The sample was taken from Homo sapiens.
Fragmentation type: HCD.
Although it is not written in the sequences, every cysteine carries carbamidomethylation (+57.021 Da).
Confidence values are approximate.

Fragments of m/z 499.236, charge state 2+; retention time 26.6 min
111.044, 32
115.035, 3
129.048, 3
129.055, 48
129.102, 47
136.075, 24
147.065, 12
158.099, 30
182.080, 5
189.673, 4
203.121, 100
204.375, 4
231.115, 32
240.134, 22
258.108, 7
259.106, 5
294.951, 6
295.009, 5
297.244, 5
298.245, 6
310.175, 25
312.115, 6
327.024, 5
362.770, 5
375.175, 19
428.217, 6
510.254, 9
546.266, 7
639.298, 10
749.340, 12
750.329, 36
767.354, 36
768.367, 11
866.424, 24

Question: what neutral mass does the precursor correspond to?
996.457 Da. Working: subtract the proton mass 1.00728 from the m/z, then multiply by 2.

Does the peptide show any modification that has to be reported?
No.

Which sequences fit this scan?
  MVQEAEKY (prob. 99%)

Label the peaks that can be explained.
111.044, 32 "?"
115.035, 3 "?"
129.048, 3 "?"
129.055, 48 "?"
129.102, 47 "?"
136.075, 24 "immonium Y"
147.065, 12 "?"
158.099, 30 "?"
182.080, 5 "y1"
189.673, 4 "?"
203.121, 100 "a2"
204.375, 4 "?"
231.115, 32 "b2"
240.134, 22 "?"
258.108, 7 "int. QE"
259.106, 5 "?"
294.951, 6 "?"
295.009, 5 "?"
297.244, 5 "?"
298.245, 6 "?"
310.175, 25 "y2"
312.115, 6 "?"
327.024, 5 "?"
362.770, 5 "?"
375.175, 19 "y6-H2O++"
428.217, 6 "?"
510.254, 9 "y4"
546.266, 7 "?"
639.298, 10 "y5"
749.340, 12 "y6-H2O"
750.329, 36 "y6-NH3"
767.354, 36 "y6"
768.367, 11 "?"
866.424, 24 "y7"

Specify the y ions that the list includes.
y1, y2, y4, y5, y6 and y7.

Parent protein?
Heat shock cognate 71 kDa protein (HSPA8, P11142), residues 518 to 525 (shared; other genes: 2).